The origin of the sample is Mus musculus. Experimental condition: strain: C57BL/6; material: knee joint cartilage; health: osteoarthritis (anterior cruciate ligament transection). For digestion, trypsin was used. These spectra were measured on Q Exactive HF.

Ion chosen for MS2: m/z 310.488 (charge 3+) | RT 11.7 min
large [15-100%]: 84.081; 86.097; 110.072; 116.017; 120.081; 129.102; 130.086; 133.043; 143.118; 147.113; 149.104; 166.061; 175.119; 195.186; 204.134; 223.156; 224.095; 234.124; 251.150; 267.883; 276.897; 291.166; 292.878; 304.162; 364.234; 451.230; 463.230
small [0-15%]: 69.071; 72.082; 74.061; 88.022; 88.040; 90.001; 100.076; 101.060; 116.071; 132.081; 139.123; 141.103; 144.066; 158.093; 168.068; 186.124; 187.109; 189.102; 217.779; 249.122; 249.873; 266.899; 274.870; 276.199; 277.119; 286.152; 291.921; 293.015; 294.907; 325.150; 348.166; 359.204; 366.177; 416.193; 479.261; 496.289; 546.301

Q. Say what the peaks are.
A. 74.061 [y1(2+)], 84.081 [imm. K-NH3], 86.097 [imm. L/I], 88.040 [imm. D], 110.072 [imm. H], 129.102 [y1-H2O], 130.086 [y1-NH3], 133.043 [imm. C(cam)], 147.113 [y1], 186.124 [y2-H2O], 187.109 [y2-NH3], 204.134 [y2], 223.156 [a2], 251.150 [b2], 291.166 [y3], 364.234 [b3], 366.177 [internal-HLD], 479.261 [b4]

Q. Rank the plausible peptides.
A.
- IHLDC(+57.02)SGK (confidence 0.98)

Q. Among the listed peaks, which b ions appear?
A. b2, b3 and b4.

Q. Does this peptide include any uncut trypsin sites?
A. No site was missed.

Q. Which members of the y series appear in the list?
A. y1, y2 and y3.

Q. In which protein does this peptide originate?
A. Myosin-binding protein C, fast-type (Mybpc2, Q5XKE0), residues 536 to 543.